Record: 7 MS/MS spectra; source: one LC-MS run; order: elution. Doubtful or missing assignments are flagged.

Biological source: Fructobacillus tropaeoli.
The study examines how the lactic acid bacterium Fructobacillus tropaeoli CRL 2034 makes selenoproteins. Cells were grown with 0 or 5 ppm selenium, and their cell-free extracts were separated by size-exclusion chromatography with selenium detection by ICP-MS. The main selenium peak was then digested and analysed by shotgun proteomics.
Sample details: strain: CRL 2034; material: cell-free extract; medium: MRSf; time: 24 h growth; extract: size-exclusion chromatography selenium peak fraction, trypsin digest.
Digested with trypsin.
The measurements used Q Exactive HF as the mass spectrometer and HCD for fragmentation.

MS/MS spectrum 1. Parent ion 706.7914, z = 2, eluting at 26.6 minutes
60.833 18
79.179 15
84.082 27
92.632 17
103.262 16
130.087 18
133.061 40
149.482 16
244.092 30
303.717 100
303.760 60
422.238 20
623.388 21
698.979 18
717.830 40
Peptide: DQENM(ox)QNDFQK
Match confidence: 0.60
Fragment ions: y3 = 422.238 | b2 = 244.092 | y1-17 = 130.087 | imm. K-17 = 84.082

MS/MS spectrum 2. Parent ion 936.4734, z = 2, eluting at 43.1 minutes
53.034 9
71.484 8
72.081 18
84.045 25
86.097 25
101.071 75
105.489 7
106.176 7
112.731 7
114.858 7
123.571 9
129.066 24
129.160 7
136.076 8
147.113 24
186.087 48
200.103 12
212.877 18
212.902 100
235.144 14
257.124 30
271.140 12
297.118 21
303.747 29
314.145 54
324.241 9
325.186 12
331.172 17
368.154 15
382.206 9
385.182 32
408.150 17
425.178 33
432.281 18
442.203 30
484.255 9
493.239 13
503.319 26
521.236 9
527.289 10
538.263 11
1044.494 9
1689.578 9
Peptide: AGQGQIDAATDANGVATALK
Match confidence: 0.90
Fragment ions: y1 = 147.113 | y4 = 432.281 | y5 = 503.319 | b2 = 129.066 | b3 = 257.124 | b4 = 314.145 | b5 = 442.203 | b4-17 = 297.118 | b5-17 = 425.178 | b6-17 = 538.263 | a2 = 101.071 | internal GQ = 186.087 | internal NGV = 271.140 | imm. V = 72.081 | imm. Q-17 = 84.045 | imm. L/I = 86.097

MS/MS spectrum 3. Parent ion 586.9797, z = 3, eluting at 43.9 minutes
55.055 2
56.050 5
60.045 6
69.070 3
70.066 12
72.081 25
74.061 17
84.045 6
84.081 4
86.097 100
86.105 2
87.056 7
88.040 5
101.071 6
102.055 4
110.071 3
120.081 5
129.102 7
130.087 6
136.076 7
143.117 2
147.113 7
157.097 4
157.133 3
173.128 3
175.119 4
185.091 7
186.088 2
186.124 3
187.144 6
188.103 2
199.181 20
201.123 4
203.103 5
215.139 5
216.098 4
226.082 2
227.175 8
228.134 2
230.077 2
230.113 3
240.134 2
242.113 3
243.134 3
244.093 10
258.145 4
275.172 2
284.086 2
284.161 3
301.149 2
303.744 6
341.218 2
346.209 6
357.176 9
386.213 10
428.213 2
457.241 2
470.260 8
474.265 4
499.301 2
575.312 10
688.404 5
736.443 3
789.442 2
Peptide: ILNEIANDSTLTQAQK
Match confidence: 0.99
Fragment ions: y1 = 147.113 | y1(2+) = 74.061 | y2 = 275.172 | y3 = 346.209 | y4 = 474.265 | y5 = 575.312 | y6 = 688.404 | y7 = 789.442 | b2 = 227.175 | b3 = 341.218 | b4 = 470.260 | y1-18 = 129.102 | y1-17 = 130.087 | y2-17 = 258.145 | y4-17 = 457.241 | a2 = 199.181 | internal AN = 186.088 | internal TL-28 = 187.144 | internal TL = 215.139 | internal NE-28 = 216.098 | internal NE-18 = 226.082 | internal LN = 228.134 | internal ND = 230.077 | internal TQ = 230.113 | internal EI = 243.134 | internal NE = 244.093 | internal TQA = 301.149 | internal LNE = 357.176 | internal NEIA = 428.213 | imm. S = 60.045 | imm. E-18 = 84.045 | imm. K-17 = 84.081 | imm. L/I = 86.097 | imm. N = 87.056 | imm. D = 88.040 | imm. Q = 101.071 | imm. E = 102.055

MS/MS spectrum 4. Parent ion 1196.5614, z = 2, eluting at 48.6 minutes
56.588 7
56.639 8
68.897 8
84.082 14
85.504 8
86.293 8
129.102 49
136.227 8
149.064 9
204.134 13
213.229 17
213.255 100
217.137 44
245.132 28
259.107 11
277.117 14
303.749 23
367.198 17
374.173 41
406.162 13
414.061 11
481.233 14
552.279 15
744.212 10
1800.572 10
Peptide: MIEFEKPDIHNIEEDANYGK
Match confidence: 0.90
Fragment ions: y2 = 204.134 | y3 = 367.198 | y4 = 481.233 | y5 = 552.279 | b2 = 245.132 | b3 = 374.173 | y1-18 = 129.102 | a2 = 217.137 | internal EFE = 406.162 | imm. K-17 = 84.082

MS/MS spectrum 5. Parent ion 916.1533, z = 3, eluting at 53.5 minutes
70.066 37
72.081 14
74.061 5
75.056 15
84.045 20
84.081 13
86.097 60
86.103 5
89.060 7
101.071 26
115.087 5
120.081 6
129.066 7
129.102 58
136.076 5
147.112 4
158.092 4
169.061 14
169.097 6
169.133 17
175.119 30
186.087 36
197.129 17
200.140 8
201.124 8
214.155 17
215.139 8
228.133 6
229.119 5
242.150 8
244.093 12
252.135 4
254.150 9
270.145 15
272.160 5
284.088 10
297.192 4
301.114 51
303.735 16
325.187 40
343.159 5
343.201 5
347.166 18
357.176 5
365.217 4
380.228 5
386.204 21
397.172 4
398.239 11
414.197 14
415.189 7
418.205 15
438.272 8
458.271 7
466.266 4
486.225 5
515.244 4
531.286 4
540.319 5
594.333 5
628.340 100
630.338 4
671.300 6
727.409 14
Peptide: GQDIDAAKPATPVQITGLNEVPLAGDR
Match confidence: 0.90
Fragment ions: y1 = 175.119 | y3 = 347.166 | y4 = 418.205 | y5 = 531.286 | y6 = 628.340 | y7 = 727.409 | b2 = 186.087 | b3 = 301.114 | b4 = 414.197 | b7 = 671.300 | b2-17 = 169.061 | b3-17 = 284.088 | b4-17 = 397.172 | a2 = 158.092 | a4 = 386.204 | internal AG = 129.066 | internal PA = 169.097 | internal PV-28 = 169.133 | internal PV = 197.129 | internal AK = 200.140 | internal DI-28 = 201.124 | internal QI-28 = 214.155 | internal IT = 215.139 | internal VQ = 228.133 | internal DI = 229.119 | internal QI = 242.150 | internal QD = 244.093 | internal PAT-18 = 252.135 | internal ITG-18 = 254.150 | internal PAT = 270.145 | internal ITG = 272.160 | internal AKP = 297.192 | internal PVQ = 325.187 | internal NEV = 343.159 | internal QDI = 357.176 | internal KPAT = 398.239 | internal PVQI = 438.272 | internal PATPV = 466.266 | imm. P = 70.066 | imm. V = 72.081 | imm. T = 74.061 | imm. E-18 = 84.045 | imm. K-17 = 84.081 | imm. L/I = 86.097 | imm. Q = 101.071

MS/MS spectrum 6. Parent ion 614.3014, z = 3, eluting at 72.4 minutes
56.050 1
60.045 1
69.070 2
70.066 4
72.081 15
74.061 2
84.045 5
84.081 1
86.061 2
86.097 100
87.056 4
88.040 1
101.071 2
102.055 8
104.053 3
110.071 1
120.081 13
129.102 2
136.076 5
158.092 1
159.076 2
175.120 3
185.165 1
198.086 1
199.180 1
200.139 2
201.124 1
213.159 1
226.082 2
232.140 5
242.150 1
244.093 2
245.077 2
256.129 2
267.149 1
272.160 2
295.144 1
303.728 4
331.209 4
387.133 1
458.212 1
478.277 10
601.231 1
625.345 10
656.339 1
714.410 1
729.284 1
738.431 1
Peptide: QSMGVDEIENLFFVGR
Match confidence: 0.90
Fragment ions: y1 = 175.120 | y2 = 232.140 | y3 = 331.209 | y4 = 478.277 | y5 = 625.345 | y6 = 738.431 | y1-17 = 158.092 | b2-18 = 198.086 | b4-17 = 387.133 | b6-17 = 601.231 | b7-18 = 729.284 | a1 = 101.071 | internal EN-18 = 226.082 | internal EN = 244.093 | internal DE = 245.077 | internal FF-28 = 267.149 | internal FF = 295.144 | imm. S = 60.045 | imm. V = 72.081 | imm. E-18 = 84.045 | imm. L/I = 86.097 | imm. N = 87.056 | imm. D = 88.040 | imm. E = 102.055 | imm. M = 104.053 | imm. F = 120.081

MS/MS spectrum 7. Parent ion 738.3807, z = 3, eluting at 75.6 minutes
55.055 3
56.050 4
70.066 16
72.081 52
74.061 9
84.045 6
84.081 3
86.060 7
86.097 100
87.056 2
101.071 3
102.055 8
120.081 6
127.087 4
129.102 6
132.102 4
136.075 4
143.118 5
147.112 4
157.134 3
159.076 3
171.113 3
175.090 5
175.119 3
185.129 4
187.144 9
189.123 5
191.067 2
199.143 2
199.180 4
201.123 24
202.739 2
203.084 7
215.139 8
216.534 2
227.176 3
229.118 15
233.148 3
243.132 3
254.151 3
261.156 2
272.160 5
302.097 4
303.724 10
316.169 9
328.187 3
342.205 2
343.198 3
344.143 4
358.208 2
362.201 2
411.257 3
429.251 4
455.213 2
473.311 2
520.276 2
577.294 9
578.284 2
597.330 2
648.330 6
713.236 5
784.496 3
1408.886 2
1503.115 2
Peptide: DILDDPEIDLVVEVAGGTGSAK
Match confidence: 0.90
Fragment ions: y1 = 147.112 | y1(2+) = 74.061 | y4 = 362.201 | y6 = 520.276 | y7 = 577.294 | y8 = 648.330 | b2 = 229.118 | b3 = 342.205 | y1-18 = 129.102 | a2 = 201.123 | internal VA-28 = 143.118 | internal GT = 159.076 | internal VA = 171.113 | internal VV = 199.143 | internal IL-28 = 199.180 | internal EI-28 = 215.139 | internal IL = 227.176 | internal EI = 243.132 | internal DLV = 328.187 | internal LDD = 344.143 | internal DPEI = 455.213 | imm. P = 70.066 | imm. V = 72.081 | imm. E-18 = 84.045 | imm. K-17 = 84.081 | imm. L/I = 86.097 | imm. E = 102.055